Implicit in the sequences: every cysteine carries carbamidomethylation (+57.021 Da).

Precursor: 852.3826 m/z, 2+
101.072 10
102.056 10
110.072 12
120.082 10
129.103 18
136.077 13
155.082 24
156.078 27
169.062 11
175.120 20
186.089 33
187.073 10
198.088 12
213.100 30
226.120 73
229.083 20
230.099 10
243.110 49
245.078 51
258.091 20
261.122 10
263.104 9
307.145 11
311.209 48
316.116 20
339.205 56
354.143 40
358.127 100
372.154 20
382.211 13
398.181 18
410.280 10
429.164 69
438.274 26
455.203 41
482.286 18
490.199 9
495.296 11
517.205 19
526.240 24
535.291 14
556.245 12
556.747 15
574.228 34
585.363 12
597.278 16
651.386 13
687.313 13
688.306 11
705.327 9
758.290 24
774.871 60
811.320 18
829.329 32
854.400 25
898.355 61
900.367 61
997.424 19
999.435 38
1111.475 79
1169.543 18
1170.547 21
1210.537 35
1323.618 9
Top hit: EGGQYGLVAACAAGGQ[+0.9840]GH (almost certain)
Modified residues: deamidation on Q16
Molecular formula: C70H106N22O26S
Calculated mass: 1702.7369 Da
Precursor mass error: +8.0 ppm
Share of listed intensity explained: 32%
Bond coverage: 9 of 17
Protein's organism: Homo sapiens
Residues the ladder does not order: E1-G2, G3-Q4, G6-L7, C11-Q16
Fragment assignments: {"immonium Q": 101.072, "a1": 102.056, "immonium H": 110.072, "immonium Y": 136.077, "y1": 156.078, "b2-H2O": 169.062, "AGG internal": 186.089, "b2": 187.073, "y2": 213.100, "GGQ internal": 243.110, "b4-H2O": 354.143, "b4": 372.154, "b5-H2O": 517.205, "b6-H2O": 574.228, "b7-H2O": 687.313, "b7": 705.327, "y8": 758.290, "y9": 829.329, "y10": 900.367, "y11": 999.435, "y13": 1169.543, "y13 13C": 1170.547}

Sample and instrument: Organism(s): Homo sapiens. Sample details: method: Q Exactive, LC-MS/MS. The technique used to fragment the peptides was HCD.